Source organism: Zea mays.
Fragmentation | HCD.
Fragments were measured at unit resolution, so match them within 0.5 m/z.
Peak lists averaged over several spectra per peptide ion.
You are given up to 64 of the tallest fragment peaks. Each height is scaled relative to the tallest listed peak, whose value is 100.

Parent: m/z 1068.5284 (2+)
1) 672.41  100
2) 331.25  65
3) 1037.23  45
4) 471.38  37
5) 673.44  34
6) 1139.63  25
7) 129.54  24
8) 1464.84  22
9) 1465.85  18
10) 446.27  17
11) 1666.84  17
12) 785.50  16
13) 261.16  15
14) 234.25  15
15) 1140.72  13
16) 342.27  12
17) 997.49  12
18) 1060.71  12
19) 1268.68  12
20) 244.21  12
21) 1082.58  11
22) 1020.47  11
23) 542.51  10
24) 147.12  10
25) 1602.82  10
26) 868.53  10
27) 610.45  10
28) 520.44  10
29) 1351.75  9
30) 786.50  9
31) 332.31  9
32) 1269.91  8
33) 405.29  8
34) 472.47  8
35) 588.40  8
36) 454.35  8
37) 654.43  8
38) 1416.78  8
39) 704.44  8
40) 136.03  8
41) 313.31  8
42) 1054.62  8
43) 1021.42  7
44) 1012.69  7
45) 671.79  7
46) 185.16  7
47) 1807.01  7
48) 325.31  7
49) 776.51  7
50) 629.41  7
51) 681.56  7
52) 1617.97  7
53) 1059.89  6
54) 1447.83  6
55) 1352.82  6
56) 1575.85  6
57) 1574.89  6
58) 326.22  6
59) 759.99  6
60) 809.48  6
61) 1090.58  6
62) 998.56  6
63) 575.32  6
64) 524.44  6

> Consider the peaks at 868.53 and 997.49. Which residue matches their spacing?
A gap of 128.96 fits glutamate (E), residue mass 129.04.

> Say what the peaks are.
136.03 → imm Y
147.12 → y(1)
234.25 → y(2)
313.31 → y(3)-H2O
331.25 → y(3)
405.29 → b(3)
446.27 → y(4)
520.44 → b(4)
575.32 → y(5)
654.43 → y(6)-H2O
672.41 → y(6)
673.44 → y(6) isotope
704.44 → b(6)-NH3
785.50 → y(7)
786.50 → y(7) isotope
868.53 → b(7)
997.49 → b(8)
998.56 → b(8) isotope
1054.62 → b(9)
1082.58 → y(10)
1139.63 → y(11)
1140.72 → y(11) isotope
1268.68 → y(12)
1351.75 → b(12)
1352.82 → b(12) isotope
1447.83 → b(13)-NH3
1464.84 → b(13)
1465.85 → b(13) isotope

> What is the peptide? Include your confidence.
KYIDSNFEGPSLLPEDPSK, 99%

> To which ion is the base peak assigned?
What appears at m/z 672.41 is y(6), namely the last 6 residues (PEDPSK), charge 1+.

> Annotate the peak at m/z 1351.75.
For m/z 1351.75, the assignment is b(12): the first 12 residues (KYIDSNFEGPSL), charge 1+.